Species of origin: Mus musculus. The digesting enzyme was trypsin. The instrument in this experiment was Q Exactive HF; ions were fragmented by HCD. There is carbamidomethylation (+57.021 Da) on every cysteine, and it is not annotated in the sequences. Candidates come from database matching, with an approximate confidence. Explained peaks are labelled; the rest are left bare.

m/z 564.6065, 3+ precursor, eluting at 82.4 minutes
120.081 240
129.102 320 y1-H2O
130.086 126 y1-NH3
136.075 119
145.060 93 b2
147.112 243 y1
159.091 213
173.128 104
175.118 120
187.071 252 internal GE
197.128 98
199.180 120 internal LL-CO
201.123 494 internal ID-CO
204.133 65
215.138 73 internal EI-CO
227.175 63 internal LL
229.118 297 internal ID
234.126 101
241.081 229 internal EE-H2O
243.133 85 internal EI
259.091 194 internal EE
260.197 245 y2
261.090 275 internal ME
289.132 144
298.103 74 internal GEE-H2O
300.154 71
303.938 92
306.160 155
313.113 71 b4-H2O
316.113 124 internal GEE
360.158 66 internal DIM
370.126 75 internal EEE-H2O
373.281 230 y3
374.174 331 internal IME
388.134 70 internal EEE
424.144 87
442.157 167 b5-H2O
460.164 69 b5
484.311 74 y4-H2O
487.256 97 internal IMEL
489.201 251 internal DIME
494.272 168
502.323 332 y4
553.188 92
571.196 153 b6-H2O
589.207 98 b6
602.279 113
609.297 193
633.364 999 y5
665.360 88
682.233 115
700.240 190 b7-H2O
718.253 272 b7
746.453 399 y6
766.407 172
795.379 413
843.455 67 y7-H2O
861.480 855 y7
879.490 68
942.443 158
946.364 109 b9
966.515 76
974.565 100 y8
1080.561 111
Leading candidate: GSGEEEEIDIMELLK (prob. 0.99)
Formula: C71H118N16O29S
Error: +0.3 ppm
Bonds covered: 11 of 14
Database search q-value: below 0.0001
Protein match: Titin (Ttn, A2ASS6)
Organism: Mus musculus
Neutral mass: 1690.798 Da
Order not shown by the fragments: G1-S2, G3-E5